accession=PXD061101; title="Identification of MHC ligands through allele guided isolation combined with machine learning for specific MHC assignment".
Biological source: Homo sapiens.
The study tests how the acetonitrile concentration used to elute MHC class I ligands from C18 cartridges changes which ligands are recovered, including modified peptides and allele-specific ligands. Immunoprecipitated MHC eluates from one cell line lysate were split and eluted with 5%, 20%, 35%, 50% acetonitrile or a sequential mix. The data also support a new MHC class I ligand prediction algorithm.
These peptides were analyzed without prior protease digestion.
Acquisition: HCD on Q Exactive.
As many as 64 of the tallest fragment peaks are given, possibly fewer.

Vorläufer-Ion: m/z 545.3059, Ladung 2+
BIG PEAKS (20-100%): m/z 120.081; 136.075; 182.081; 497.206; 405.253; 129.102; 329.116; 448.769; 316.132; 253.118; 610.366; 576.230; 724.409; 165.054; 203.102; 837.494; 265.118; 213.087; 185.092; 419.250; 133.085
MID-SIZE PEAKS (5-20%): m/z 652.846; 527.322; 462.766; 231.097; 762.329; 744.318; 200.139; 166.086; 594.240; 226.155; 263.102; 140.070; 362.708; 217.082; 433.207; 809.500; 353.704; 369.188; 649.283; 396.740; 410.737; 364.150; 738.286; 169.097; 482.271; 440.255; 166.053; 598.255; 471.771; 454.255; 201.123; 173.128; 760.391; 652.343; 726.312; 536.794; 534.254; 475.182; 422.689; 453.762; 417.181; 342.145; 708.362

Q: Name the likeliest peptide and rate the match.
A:
- RPDLKNISF [confident, 99%]

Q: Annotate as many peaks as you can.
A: 120.081 (immonium F), 253.118 (y2), 610.366 (b5), 724.409 (b6), 837.494 (b7), 419.250 (b7(2+)), 462.766 (b8(2+)), 166.086 (y1), 362.708 (b6(2+)), 809.500 (a7), 353.704 (b6-H2O(2+)), 369.188 (b3), 410.737 (b7-NH3(2+)), 482.271 (b4), 454.255 (b8-NH3(2+)), 536.794 (parent-NH3(2+)), 453.762 (b8-H2O(2+))

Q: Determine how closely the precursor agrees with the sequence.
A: The m/z should be 545.3062 in theory, so the error is -0.5 ppm.

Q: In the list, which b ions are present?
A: b3, b4, b5, b6, b7 and b8.

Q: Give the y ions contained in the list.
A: y1 and y2.

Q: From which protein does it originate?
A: Layilin (LAYN, Q6UX15), residues 307 to 315.